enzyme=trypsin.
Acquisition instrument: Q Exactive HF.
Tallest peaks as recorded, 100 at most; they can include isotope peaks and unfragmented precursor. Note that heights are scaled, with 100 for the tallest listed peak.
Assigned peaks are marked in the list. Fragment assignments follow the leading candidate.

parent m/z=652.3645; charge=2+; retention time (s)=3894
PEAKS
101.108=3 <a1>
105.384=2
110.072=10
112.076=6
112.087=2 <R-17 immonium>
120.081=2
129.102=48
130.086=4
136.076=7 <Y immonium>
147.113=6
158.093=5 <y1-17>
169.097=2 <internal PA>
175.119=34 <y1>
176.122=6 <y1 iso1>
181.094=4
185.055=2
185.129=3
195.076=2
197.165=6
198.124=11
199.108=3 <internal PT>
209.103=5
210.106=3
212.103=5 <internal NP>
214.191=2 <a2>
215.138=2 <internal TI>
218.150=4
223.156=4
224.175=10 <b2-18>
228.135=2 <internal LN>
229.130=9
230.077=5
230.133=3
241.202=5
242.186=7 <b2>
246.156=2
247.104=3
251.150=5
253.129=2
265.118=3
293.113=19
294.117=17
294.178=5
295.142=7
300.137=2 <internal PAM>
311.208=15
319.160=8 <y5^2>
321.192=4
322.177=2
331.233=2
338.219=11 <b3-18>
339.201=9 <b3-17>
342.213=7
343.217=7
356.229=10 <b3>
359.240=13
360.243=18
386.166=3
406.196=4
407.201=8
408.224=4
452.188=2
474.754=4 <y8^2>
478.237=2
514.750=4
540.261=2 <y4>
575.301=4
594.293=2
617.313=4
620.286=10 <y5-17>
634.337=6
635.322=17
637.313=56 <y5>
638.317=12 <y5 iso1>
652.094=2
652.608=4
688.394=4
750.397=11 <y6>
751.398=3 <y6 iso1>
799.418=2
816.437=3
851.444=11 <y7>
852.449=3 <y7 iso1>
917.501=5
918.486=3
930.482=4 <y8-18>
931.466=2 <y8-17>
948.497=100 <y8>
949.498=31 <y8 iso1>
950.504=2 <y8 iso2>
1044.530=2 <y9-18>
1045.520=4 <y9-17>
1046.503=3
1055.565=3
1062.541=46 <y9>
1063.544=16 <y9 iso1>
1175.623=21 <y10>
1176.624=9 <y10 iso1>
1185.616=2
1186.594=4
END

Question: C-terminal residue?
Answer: Arginine, written R.

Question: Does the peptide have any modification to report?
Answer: No, there is none to report.

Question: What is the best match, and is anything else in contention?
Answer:
1. KLNPTIPAMYR - 99%